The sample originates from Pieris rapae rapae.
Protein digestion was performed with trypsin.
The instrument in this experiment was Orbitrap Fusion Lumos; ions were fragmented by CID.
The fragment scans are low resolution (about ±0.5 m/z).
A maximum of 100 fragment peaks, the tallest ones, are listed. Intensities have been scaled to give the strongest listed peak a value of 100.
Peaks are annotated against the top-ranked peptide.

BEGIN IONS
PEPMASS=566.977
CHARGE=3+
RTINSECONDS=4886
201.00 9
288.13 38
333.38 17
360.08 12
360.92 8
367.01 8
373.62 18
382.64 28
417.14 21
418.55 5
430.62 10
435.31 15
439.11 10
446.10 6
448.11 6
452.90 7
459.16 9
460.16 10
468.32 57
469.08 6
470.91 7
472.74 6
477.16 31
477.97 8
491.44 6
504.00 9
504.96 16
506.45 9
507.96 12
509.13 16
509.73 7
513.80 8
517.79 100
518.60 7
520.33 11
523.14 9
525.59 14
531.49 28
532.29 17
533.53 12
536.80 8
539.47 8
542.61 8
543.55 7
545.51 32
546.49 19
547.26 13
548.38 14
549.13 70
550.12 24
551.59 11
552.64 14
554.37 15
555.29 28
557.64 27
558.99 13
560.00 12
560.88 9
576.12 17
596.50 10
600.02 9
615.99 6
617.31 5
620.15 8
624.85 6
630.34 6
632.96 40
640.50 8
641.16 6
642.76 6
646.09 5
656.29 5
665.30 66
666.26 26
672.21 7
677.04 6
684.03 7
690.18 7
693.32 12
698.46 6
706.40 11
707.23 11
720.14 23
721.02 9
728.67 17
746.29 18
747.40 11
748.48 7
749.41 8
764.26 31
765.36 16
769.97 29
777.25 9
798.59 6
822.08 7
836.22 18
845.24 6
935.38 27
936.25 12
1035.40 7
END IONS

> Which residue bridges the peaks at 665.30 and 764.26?
They sit 98.96 apart, and that matches valine (V) (residue mass 99.07).

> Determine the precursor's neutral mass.
From (m/z − 1.00728) × 3 we get 1697.909 Da.

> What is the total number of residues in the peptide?
Length: 14 residues.

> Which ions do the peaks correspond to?
288.13 (y2); 382.64 (y6++); 417.14 (y3); 418.55 (b7++); 459.16 (b4-H2O or b8-H2O++); 460.16 (b4-NH3); 468.32 (b8++); 477.16 (b4); 477.97 (b4 isotope); 513.80 (y8++); 517.79 (b9++); 632.96 (b11-H2O++); 656.29 (b6-NH3); 665.30 (y5); 666.26 (y5 isotope); 706.40 (b12++); 746.29 (y6-H2O); 747.40 (y6-H2O isotope); 764.26 (y6); 765.36 (y6 isotope); 935.38 (b8); 936.25 (b8 isotope)

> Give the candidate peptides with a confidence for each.
KSFNVPYVVTFELR
Probability: 99%
Alternative assignments: n/a

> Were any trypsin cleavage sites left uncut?
1, after K1.

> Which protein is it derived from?
Peptidase M14 domain-containing protein (PMACD_LOCUS8455, A0A821SYC8, Pieris macdunnoughi), residues 118 to 131.